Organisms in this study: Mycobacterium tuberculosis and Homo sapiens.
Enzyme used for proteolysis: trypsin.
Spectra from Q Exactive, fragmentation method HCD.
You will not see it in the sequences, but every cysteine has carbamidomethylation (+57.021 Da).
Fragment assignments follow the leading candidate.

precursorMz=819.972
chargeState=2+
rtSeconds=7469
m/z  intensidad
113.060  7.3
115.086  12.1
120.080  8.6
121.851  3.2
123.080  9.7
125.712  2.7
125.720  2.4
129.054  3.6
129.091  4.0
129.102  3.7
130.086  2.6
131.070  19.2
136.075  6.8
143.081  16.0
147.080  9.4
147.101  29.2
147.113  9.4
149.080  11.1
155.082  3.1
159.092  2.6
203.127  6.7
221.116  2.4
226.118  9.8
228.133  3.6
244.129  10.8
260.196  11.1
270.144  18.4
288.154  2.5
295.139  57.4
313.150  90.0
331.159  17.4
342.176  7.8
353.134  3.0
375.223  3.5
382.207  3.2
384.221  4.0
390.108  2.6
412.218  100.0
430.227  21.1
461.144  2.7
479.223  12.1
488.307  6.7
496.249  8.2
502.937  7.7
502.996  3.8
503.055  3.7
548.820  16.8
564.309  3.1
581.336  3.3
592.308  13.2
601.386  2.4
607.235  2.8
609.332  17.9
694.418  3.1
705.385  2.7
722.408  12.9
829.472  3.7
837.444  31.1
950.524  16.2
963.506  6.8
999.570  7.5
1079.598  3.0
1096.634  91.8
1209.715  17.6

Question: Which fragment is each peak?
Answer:
- 115.086: a1
- 129.102: y1-H2O
- 130.086: y1-NH3
- 143.081: b1
- 147.113: y1
- 155.082: internal PG
- 226.118: b2-H2O
- 228.133: internal LN
- 244.129: b2
- 260.196: y2
- 270.144: internal TSV-H2O
- 288.154: internal TSV
- 313.150: b3-H2O
- 331.159: b3
- 342.176: internal LNN
- 375.223: y3
- 382.207: internal PGLN
- 412.218: b4-H2O
- 430.227: b4
- 488.307: y4
- 496.249: internal PGLNN
- 548.820: y10^2
- 601.386: y5
- 609.332: internal PGLNNI
- 829.472: y7
- 999.570: y9
- 1079.598: y10-NH3
- 1096.634: y10
- 1209.715: y11

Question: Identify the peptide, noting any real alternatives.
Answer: [+43.0058]-VTSVIPGLNNIIDIK
Estimated probability: 90%

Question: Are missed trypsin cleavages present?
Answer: No missed cleavages.